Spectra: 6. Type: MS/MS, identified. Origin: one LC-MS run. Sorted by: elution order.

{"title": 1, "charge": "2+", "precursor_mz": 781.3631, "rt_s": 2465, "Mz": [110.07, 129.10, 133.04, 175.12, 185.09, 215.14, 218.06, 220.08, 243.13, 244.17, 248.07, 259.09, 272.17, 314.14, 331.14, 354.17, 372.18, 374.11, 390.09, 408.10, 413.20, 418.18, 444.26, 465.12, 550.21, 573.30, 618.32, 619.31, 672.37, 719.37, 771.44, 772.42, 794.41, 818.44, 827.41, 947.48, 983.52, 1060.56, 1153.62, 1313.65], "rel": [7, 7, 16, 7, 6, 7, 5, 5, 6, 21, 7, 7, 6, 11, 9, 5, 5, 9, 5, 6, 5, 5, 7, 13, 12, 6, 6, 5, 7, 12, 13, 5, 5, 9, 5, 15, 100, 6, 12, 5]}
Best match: C(+57.02)SC(+57.02)GLPDVVETAPR selected as M+1 - high, 99%
Elemental formula: C63H105N19O23S2 | Matched intensity: 57% | Cleavages seen: 10 of 13 | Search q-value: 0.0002 | Source protein: DUF501 domain-containing protein (FRAAL6231, Q0RCH0) | Organism: Frankia alni | Precursor neutral mass: 1560.712 Da (M+1 peak)
Fragment annotation: y9 (983.52), a1 (133.04), b4 (465.12), y7 (771.44), y11 (1153.62), internal C(+57.02)GL (331.14), y4 (444.26), b2 (248.07), y6 (672.37), y1 (175.12), y5 (573.30), y2 (272.17), b3 (408.10), y12 (1313.65), a2 (220.08), internal SC(+57.02)GL (418.18), internal C(+57.02)G (218.06), b3-H2O (390.09)

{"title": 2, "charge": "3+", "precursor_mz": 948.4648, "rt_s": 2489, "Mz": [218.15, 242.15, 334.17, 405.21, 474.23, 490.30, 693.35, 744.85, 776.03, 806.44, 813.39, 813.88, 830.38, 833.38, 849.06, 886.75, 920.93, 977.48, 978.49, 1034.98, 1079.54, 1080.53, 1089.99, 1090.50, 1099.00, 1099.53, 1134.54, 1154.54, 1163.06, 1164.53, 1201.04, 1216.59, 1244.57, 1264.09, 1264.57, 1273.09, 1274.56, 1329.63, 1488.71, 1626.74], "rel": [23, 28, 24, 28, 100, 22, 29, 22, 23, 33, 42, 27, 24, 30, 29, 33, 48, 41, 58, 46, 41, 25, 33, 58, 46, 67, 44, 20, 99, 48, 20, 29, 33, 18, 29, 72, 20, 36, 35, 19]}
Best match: LALGYGAQDLSQHGSGAHTGDISGSMLAK selected as M+1 - high, 99%
Elemental formula: C120H192N36O42S | Matched intensity: 70% | Cleavages seen: 17 of 28 | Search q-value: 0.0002 | Source protein: Triosephosphate isomerase (tpiA, Q0RH07) | Organism: Frankia alni | Precursor neutral mass: 2842.373 Da (M+1 peak)
Fragment annotation: y24++ (1163.06), y26++ (1273.09), y10 (978.49), y22-NH3++ (1090.50), y19++ (920.93), y22++ (1099.00), y21++ (1034.98), y23++ (1134.54), y17++ (813.39), y20++ (977.48), y11 (1079.54), y27++ (1329.63), y16 (1488.71), y8 (806.44), y25++ (1244.57), y27+++ (886.75), y7 (693.35), y12 (1216.59), y26-NH3++ (1264.57), y26+++ (849.06), internal ALGY (405.21), internal ALG (242.15), internal LGY (334.17), y2 (218.15), y16++ (744.85), y24-NH3++ (1154.54), y26-H2O++ (1264.09)

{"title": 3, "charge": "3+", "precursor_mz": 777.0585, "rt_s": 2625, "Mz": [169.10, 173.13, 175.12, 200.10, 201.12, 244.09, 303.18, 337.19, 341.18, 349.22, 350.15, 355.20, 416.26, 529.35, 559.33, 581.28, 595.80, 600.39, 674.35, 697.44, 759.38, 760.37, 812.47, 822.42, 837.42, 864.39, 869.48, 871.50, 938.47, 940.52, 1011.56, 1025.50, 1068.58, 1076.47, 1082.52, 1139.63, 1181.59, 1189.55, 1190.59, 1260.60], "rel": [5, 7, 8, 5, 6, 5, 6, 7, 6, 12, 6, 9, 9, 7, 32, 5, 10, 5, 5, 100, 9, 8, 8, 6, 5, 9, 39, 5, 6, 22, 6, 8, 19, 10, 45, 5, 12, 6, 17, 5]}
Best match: LSEANPHDPDLAGAAGDPALLAGR selected as M+1 - high, 99%
Elemental formula: C99H158N30O35 | Matched intensity: 61% | Cleavages seen: 15 of 23 | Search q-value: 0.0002 | Source protein: N-acetyltransferase domain-containing protein (FRAAL4900, Q0RG48) | Organism: Frankia alni | Precursor neutral mass: 2328.154 Da (M+1 peak)
Fragment annotation: y7 (697.44), y9 (869.48), y10 (940.52), y12 (1068.58), y7++ (349.22), b10 (1076.47), b8 (864.39), y4 (416.26), y1 (175.12), y8 (812.47), a2 (173.13), y5 (529.35), b2 (201.12), internal PHD (350.15), y3 (303.18), y11 (1011.56), b11 (1189.55), internal AGA (200.10), b12 (1260.60), internal AGD (244.09), internal PA (169.10), y6 (600.39), y13 (1139.63)

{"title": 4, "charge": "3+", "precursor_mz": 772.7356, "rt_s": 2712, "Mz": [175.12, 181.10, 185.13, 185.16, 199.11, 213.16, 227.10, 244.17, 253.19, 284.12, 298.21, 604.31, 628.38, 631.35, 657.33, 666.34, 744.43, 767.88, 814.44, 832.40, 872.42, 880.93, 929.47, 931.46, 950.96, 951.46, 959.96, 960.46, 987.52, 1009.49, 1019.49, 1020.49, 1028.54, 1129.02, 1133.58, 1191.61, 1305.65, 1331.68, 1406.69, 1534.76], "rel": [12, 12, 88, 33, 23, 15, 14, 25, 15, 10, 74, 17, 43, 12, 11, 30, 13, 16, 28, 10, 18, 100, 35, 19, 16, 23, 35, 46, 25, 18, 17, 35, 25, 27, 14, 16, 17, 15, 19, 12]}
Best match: ALLVGTPEGATNYVDADVREPK selected as M+1 - high, 99%
Elemental formula: C101H163N27O35 | Matched intensity: 76% | Cleavages seen: 15 of 21 | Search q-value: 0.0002 | Source protein: S-adenosyl methyltransferase (FRAAL0147, Q0RUB7) | Organism: Frankia alni | Precursor neutral mass: 2315.185 Da (M+1 peak)
Fragment annotation: y16++ (880.93), b2 (185.13), b3 (298.21), y18++ isotope (960.46), y5 (628.38), y18++ (959.96), y8 (929.47), internal LV-CO (185.16), y7 (814.44), y9 (1028.54), y2 (244.17), internal TP (199.11), y18-NH3++ (951.46), y12 (1406.69), y17++ (931.46), y16-NH3++ (872.42), y19++ (1009.49), y11 (1305.65), y18-H2O++ (950.96), y14++ (767.88), y10 (1191.61), internal LV (213.16), internal PE (227.10), internal TP-H2O (181.10), y14 (1534.76), y15++ (832.40), internal PEG (284.12)

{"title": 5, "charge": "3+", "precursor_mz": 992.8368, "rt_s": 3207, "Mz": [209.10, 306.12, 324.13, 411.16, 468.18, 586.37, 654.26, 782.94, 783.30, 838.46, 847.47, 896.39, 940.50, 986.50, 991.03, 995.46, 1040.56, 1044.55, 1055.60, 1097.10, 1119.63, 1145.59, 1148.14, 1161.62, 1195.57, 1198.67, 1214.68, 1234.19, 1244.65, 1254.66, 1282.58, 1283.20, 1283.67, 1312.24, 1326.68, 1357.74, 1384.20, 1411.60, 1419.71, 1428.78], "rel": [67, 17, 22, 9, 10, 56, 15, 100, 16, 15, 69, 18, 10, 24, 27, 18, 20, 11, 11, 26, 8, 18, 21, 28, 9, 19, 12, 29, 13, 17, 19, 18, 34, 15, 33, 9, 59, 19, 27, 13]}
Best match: HADSGWELVTADEPPRPTTTLDGLAGLR selected as M+1 - high, 99%
Elemental formula: C129H203N37O44 | Matched intensity: 78% | Cleavages seen: 14 of 27 | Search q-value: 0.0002 | Source protein: Beta-ketoadipyl CoA thiolase with thiolase-like domain (FRAAL2097, Q0RNY9) | Organism: Frankia alni | Precursor neutral mass: 2975.489 Da (M+1 peak)
Fragment annotation: y15++ (782.94), y16++ (847.47), b2 (209.10), y26++ (1384.20), y6 (586.37), y25++ (1326.68), y22++ (1161.62), y27++ (1419.71), y19++ (991.03), y21++ (1097.10), precursor-H2O+++ (986.50), b3 (324.13), y20++ (1040.56), b12 (1282.58), b13 (1411.60), b8 (896.39), b9 (995.46), y23++ (1254.66), b3-H2O (306.12), b7 (783.30), b6 (654.26), y16-H2O++ (838.46), y12 (1214.68), y18++ (940.50), b5 (468.18), b4 (411.16), b22++ (1195.57)

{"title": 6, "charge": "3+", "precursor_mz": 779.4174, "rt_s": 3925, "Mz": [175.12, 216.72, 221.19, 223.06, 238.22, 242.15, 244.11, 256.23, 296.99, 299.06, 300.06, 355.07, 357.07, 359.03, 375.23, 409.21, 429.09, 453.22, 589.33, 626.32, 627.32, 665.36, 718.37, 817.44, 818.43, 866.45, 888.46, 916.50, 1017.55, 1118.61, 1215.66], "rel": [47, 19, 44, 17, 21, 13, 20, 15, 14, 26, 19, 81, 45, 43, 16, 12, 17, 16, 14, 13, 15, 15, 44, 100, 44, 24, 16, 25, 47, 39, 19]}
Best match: M(+15.99)VESLQISAQLTTVVEVDVTR selected as M+2 - fairly high, 90%
Elemental formula: C99H172N26O36S | Matched intensity: 37% | Cleavages seen: 8 of 20 | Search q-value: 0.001 | Source protein: Dihydrolipoamide acetyltransferase component of pyruvate dehydrogenase complex (sucB, Q0RFF3) | Organism: Frankia alni | Precursor neutral mass: 2335.230 Da (M+2 peak)
Fragment annotation: y7 (817.44), y1 (175.12), y9 (1017.55), y6 (718.37), y10 (1118.61), y8 (916.50), y3 (375.23), y5 (589.33)

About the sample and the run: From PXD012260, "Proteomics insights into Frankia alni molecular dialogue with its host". organism=Frankia alni ACN14a. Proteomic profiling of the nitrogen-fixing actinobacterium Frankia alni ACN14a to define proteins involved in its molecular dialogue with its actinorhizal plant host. Experimental condition: strain: ACN14a. Digest: trypsin. The instrument was Q Exactive.